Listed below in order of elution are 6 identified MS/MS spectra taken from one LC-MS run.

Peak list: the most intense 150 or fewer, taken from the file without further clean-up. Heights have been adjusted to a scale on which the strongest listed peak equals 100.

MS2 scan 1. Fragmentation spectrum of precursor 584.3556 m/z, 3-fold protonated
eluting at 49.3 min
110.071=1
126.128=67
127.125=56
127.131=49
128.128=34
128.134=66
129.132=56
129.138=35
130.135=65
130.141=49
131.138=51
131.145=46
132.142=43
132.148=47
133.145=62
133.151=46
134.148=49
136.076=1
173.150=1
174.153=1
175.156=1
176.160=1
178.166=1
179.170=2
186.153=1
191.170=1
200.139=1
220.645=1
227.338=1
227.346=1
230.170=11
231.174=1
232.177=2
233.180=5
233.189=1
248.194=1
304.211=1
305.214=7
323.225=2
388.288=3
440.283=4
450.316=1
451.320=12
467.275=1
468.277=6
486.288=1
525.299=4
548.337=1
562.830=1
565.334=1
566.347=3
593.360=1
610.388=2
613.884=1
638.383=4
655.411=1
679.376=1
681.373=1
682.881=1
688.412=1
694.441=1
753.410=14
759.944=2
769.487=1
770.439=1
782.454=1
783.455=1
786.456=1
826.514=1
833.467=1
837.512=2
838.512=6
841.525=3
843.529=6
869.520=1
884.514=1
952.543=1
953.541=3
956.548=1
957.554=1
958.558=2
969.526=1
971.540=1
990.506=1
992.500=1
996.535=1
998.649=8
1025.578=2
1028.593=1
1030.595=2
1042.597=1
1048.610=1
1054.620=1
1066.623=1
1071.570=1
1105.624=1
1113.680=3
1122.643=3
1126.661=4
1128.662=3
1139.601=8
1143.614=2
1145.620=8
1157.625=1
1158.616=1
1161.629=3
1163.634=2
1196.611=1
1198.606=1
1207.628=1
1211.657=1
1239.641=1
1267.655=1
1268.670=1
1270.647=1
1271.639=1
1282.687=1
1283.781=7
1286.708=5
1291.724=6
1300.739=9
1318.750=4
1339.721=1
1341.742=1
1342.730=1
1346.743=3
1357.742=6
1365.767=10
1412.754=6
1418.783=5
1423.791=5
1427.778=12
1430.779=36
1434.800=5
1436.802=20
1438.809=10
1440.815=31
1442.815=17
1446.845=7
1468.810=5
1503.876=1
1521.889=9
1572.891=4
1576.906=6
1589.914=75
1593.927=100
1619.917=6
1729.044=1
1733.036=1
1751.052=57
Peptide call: [TMTpro]-YGIDK[TMTpro]DK[TMTpro] (prob. 0.90)
Monoisotopic mass: 1750.0447 Da
Bond coverage: 6 of 6
Identified fragments:
y1	451.320
y2	566.347
y3	998.649
y4	1113.680
y5^2+	613.884
y6	1283.781
b1	468.277
b2	525.299
b3	638.383
b4	753.410
b5^2+	593.360
b6	1300.739
y2-H2O	548.337
a1	440.283
a3	610.388
precursor	1751.052
imm Y	136.076
whole tag	305.214
reporter ion	126.128
reporter ion	127.125
reporter ion	127.131
reporter ion	128.128
reporter ion	128.134
reporter ion	129.132
reporter ion	129.138
reporter ion	130.135
reporter ion	130.141
reporter ion	131.138
reporter ion	131.145
reporter ion	132.142
reporter ion	132.148
reporter ion	133.145
reporter ion	133.151
reporter ion	134.148

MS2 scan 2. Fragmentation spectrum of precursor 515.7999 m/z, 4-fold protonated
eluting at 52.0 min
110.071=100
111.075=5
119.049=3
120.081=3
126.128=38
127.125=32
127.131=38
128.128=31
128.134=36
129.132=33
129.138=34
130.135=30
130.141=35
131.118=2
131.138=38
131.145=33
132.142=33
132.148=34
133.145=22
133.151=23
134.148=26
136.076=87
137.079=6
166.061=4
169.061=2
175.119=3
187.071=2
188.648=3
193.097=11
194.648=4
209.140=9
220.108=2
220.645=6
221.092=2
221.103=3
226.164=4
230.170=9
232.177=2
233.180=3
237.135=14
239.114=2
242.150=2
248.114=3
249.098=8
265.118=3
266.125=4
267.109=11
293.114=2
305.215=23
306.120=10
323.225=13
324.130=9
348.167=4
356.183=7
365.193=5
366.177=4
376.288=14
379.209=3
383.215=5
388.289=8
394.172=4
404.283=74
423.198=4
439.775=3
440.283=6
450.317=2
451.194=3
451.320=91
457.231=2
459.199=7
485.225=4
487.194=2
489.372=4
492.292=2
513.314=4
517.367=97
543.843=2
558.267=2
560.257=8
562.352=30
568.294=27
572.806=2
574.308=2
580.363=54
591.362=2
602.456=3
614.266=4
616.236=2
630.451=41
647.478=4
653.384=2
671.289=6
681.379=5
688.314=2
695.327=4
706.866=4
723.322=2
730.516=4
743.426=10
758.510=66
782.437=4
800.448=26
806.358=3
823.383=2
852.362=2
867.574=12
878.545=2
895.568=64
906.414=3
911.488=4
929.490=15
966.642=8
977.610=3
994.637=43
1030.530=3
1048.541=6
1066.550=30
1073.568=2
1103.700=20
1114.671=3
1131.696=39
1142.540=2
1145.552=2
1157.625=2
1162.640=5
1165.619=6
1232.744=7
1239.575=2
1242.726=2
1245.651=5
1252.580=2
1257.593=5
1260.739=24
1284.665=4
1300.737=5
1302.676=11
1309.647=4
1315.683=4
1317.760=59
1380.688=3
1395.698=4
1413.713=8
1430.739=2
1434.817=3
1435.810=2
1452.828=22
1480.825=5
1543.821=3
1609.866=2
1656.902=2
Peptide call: [TMTpro]-VLLQHVHEGYEK[TMTpro] (prob. 0.99)
Monoisotopic mass: 2059.1712 Da
Bond coverage: 11 of 11
Identified fragments:
y1	451.320
y1^2+	226.164
y2	580.363
y3	743.426
y4	800.448
y5	929.490
y6	1066.550
y7	1165.619
y8	1302.676
y9	1430.739
y10	1543.821
y11	1656.902
b1	404.283
b3	630.451
b4	758.510
b5	895.568
b6	994.637
b7	1131.696
b8	1260.739
b9	1317.760
b10	1480.825
b11	1609.866
y2-H2O	562.352
y4-H2O	782.437
y5-H2O	911.488
y6-H2O	1048.541
y7-H2O^2+	574.308
y8-H2O	1284.665
y9-NH3	1413.713
y9-H2O^2+	706.866
b5-NH3	878.545
b5-NH3^2+	439.775
b6-NH3	977.610
b7-NH3	1114.671
b8-H2O	1242.726
b9-NH3	1300.737
a1	376.288
a2	489.372
a3	602.456
a4	730.516
a5	867.574
a6	966.642
a7	1103.700
a8	1232.744
a10	1452.828
internal-EG-H2O	169.061
internal-EG	187.071
internal-GY-CO	193.097
internal-HV-CO	209.140
internal-GY	221.092
internal-HV	237.135
internal-HE-CO	239.114
internal-LQ	242.150
internal-HE-H2O	249.098
internal-YE-CO	265.118
internal-QH	266.125
internal-HE	267.109
internal-YE	293.114
internal-HEG-H2O	306.120
internal-HEG	324.130
internal-VHE-H2O	348.167
internal-QHV	365.193
internal-VHE	366.177
internal-LQH	379.209
internal-VHEG	423.198
internal-HEGY	487.194
internal-LLQH	492.292
imm H	110.071
imm Y	136.076
whole tag	305.215
reporter ion	126.128
reporter ion	127.125
reporter ion	127.131
reporter ion	128.128
reporter ion	128.134
reporter ion	129.132
reporter ion	129.138
reporter ion	130.135
reporter ion	130.141
reporter ion	131.138
reporter ion	131.145
reporter ion	132.142
reporter ion	132.148
reporter ion	133.145
reporter ion	133.151
reporter ion	134.148
imm H isotope	111.075
imm Y isotope	137.079

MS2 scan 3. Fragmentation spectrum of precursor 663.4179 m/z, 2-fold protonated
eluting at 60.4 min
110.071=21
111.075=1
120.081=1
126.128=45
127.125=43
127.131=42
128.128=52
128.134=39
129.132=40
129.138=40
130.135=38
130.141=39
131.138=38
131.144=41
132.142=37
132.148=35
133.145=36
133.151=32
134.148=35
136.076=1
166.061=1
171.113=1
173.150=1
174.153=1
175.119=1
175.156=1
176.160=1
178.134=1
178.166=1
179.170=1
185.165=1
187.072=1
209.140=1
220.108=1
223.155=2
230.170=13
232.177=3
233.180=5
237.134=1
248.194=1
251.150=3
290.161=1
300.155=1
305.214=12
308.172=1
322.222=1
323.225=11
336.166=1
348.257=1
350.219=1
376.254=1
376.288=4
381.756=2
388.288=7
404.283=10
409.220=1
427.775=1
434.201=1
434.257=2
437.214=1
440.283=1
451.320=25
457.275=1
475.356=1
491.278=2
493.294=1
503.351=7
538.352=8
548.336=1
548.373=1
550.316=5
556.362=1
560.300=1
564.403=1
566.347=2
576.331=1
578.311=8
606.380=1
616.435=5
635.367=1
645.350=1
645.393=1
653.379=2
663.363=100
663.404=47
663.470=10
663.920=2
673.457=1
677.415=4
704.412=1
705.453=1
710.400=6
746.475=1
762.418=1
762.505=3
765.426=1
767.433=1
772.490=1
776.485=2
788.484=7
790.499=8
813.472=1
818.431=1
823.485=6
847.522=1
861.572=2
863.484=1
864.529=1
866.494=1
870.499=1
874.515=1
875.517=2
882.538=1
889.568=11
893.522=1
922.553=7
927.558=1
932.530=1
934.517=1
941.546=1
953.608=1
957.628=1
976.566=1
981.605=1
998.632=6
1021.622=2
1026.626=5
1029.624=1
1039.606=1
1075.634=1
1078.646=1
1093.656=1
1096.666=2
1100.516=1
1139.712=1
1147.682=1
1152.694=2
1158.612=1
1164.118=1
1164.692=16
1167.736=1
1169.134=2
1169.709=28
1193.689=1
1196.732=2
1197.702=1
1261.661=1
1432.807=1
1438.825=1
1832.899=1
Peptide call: [TMTpro]-VVLGDSK[TMTpro] (prob. 0.99)
Monoisotopic mass: 1324.8211 Da
Bond coverage: 6 of 6
Protein: SMCR8-C9orf72 complex subunit (Smcr8, D3ZJR6)
Organism: Rattus norvegicus
Identified fragments:
y1	451.320
y2	538.352
y3	653.379
y4	710.400
y5	823.485
y6	922.553
b1	404.283
b2	503.351
b3	616.435
b4	673.457
b5	788.484
b6	875.517
y3-H2O	635.367
a1	376.288
a2	475.356
a6	847.522
whole tag	305.214
reporter ion	126.128
reporter ion	127.125
reporter ion	127.131
reporter ion	128.128
reporter ion	128.134
reporter ion	129.132
reporter ion	129.138
reporter ion	130.135
reporter ion	130.141
reporter ion	131.138
reporter ion	131.144
reporter ion	132.142
reporter ion	132.148
reporter ion	133.145
reporter ion	133.151
reporter ion	134.148

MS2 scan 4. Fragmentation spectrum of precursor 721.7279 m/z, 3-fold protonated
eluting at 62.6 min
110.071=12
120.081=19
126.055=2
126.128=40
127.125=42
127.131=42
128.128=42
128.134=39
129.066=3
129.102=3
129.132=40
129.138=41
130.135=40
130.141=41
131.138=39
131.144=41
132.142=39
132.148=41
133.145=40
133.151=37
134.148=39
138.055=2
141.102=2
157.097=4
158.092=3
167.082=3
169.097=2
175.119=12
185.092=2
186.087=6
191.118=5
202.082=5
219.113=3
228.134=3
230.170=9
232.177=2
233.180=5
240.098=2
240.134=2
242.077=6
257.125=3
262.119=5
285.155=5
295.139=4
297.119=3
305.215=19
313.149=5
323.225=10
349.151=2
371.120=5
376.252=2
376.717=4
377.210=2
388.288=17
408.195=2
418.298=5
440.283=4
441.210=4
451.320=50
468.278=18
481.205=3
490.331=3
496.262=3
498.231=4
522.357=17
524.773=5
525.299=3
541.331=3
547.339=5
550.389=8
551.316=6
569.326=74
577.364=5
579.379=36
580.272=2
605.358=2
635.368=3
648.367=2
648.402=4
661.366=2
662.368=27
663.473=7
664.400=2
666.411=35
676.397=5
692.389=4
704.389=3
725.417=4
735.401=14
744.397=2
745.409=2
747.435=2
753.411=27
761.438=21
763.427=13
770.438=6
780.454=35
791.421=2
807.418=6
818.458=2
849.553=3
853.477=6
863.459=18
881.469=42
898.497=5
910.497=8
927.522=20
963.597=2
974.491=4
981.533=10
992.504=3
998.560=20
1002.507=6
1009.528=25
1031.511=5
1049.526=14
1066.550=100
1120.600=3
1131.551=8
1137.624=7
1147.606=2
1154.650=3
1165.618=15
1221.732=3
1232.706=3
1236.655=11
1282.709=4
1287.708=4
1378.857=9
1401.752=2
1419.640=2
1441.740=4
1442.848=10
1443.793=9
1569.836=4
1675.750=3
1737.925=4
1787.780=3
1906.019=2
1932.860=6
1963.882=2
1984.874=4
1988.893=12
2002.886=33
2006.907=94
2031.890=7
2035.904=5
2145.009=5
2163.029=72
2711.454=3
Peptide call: [TMTpro]-YTPSQQGVAFNSGAK[TMTpro] (prob. 0.99)
Monoisotopic mass: 2162.1617 Da
Bond coverage: 13 of 14
Protein: SNW domain-containing protein 1 (Snw1, D4A8G7)
Organism: Rattus norvegicus
Identified fragments:
y1	451.320
y2	522.357
y3	579.379
y4	666.411
y5	780.454
y6	927.522
y7	998.560
y9	1154.650
y10	1282.709
b1	468.278
b2	569.326
b4	753.411
b5	881.469
b6	1009.528
b7	1066.550
b8	1165.618
b9	1236.655
y4-H2O	648.402
y5-NH3	763.427
y6-NH3	910.497
y7-NH3	981.533
y9-NH3	1137.624
b2-H2O	551.316
b3-H2O	648.367
b4-H2O	735.401
b5-H2O	863.459
b6-NH3	992.504
b7-NH3	1049.526
b8-H2O	1147.606
a1	440.283
a2	541.331
a4	725.417
a5	853.477
internal-GA	129.066
internal-GV-CO	129.102
internal-GV	157.097
internal-QG-CO	158.092
internal-PS-H2O	167.082
internal-PS	185.092
internal-QG	186.087
internal-AF-CO	191.118
internal-NS	202.082
internal-AF	219.113
internal-GVA	228.134
internal-QQ	257.125
internal-FN	262.119
internal-QGV	285.155
internal-PSQ-H2O	295.139
internal-PSQ	313.149
internal-FNS	349.151
internal-PSQQ	441.210
internal-PSQQG	498.231
imm F	120.081
whole tag	305.215
reporter ion	126.128
reporter ion	127.125
reporter ion	127.131
reporter ion	128.128
reporter ion	128.134
reporter ion	129.132
reporter ion	129.138
reporter ion	130.135
reporter ion	130.141
reporter ion	131.138
reporter ion	131.144
reporter ion	132.142
reporter ion	132.148
reporter ion	133.145
reporter ion	133.151
reporter ion	134.148

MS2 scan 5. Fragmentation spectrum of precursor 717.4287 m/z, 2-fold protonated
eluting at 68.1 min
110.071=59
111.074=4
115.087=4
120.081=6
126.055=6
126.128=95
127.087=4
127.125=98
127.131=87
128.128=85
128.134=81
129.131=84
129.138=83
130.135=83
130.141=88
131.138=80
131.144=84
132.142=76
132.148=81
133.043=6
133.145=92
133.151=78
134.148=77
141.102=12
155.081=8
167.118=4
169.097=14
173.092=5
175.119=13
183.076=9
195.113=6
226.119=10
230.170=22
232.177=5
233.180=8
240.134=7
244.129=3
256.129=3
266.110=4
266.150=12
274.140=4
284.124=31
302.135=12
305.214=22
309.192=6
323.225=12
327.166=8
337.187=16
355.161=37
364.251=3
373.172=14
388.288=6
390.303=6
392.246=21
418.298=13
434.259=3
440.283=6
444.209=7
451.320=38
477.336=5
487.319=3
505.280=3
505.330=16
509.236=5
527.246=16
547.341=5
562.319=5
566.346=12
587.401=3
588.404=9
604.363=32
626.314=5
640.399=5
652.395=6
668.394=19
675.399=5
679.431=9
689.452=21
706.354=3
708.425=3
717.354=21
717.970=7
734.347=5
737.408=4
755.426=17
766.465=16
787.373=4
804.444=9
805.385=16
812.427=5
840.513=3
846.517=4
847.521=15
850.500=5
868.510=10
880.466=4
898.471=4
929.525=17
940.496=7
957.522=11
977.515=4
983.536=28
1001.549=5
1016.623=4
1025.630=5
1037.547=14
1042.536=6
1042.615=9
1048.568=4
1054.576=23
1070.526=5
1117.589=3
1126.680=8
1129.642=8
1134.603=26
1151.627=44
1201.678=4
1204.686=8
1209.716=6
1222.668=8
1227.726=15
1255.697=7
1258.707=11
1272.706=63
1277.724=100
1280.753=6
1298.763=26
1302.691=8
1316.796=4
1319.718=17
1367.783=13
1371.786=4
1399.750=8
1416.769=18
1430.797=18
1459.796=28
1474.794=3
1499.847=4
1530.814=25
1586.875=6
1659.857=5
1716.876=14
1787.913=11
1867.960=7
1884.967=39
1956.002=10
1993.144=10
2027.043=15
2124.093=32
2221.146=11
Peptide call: [TMTpro]-SIYSLDK[TMTpro] (prob. 0.99)
Monoisotopic mass: 1432.8423 Da
Bond coverage: 6 of 6
Protein: Large ribosomal subunit protein mL62 (Mrpl58, A0A8I6GEF9)
Organism: Rattus norvegicus
Identified fragments:
y1	451.320
y2	566.346
y3	679.431
y4	766.465
y5	929.525
y6	1042.615
b1	392.246
b2	505.330
b3	668.394
b4	755.426
b5	868.510
b6	983.536
b2-H2O	487.319
b4-H2O	737.408
b5-H2O	850.500
a1	364.251
a2	477.336
a3	640.399
a5	840.513
precursor-H2O^2+	708.425
whole tag	305.214
reporter ion	126.128
reporter ion	127.125
reporter ion	127.131
reporter ion	128.128
reporter ion	128.134
reporter ion	129.131
reporter ion	129.138
reporter ion	130.135
reporter ion	130.141
reporter ion	131.138
reporter ion	131.144
reporter ion	132.142
reporter ion	132.148
reporter ion	133.145
reporter ion	133.151
reporter ion	134.148

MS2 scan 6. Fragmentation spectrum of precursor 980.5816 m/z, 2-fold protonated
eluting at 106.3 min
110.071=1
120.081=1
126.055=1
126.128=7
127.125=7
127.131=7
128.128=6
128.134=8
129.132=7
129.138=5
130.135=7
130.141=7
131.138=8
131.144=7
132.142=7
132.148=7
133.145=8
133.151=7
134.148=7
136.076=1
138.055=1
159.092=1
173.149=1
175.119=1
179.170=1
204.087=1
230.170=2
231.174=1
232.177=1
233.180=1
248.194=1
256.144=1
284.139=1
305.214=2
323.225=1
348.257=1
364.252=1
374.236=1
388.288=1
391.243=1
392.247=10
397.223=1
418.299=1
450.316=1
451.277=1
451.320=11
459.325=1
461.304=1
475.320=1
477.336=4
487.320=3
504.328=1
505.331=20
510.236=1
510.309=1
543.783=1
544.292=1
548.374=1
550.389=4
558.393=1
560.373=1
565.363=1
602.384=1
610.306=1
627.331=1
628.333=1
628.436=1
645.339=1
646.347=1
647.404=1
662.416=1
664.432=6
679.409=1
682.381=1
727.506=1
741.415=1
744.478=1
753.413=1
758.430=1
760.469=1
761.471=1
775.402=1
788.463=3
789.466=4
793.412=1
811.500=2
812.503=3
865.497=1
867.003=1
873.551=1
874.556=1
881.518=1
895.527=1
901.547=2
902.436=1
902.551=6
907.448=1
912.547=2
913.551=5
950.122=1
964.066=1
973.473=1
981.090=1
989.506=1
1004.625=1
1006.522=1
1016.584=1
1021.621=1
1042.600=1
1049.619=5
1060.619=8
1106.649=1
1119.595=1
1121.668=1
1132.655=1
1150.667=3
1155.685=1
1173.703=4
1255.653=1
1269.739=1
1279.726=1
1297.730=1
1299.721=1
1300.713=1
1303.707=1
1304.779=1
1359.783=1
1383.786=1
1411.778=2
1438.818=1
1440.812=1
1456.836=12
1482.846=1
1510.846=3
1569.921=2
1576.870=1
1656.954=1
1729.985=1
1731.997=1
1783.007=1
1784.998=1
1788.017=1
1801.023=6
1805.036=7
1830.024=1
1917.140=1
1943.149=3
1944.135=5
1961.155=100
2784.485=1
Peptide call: [TMTpro]-SLPWLFTFNVK[TMTpro] (prob. 0.99)
Monoisotopic mass: 1959.1479 Da
Bond coverage: 10 of 10
Protein: Erythrocyte membrane protein band 4.1-like 2 (Epb41l2, A0A0G2K162)
Organism: Rattus norvegicus
Identified fragments:
y1	451.320
y2	550.389
y3	664.432
y4	811.500
y5	912.547
b1	392.247
b2	505.331
b3	602.384
b4	788.463
b5	901.547
y3-NH3	647.404
y5-NH3	895.527
y9-NH3	1438.818
b2-H2O	487.320
a1	364.252
a2	477.336
a4	760.469
a5	873.551
internal-LPW	397.223
internal-FTFN	510.236
internal-LPWL	510.309
internal-PWLF	544.292
internal-PWLFT	645.339
imm F	120.081
imm W	159.092
whole tag	305.214
reporter ion	126.128
reporter ion	127.125
reporter ion	127.131
reporter ion	128.128
reporter ion	128.134
reporter ion	129.132
reporter ion	129.138
reporter ion	130.135
reporter ion	130.141
reporter ion	131.138
reporter ion	131.144
reporter ion	132.142
reporter ion	132.148
reporter ion	133.145
reporter ion	133.151
reporter ion	134.148

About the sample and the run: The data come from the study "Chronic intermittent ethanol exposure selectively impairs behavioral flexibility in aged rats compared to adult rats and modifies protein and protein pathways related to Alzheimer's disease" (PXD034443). organism=Rattus norvegicus. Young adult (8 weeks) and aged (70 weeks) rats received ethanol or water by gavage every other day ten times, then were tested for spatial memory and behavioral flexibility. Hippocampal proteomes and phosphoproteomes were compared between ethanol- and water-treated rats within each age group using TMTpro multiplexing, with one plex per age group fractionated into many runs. Sample details: material: hippocampus; time: young adult (8 weeks old at start); tmt mix: ethanol gavage and water gavage rats; fraction: 9. Protein cleavage by trypsin. Spectra were acquired on Q Exactive HF.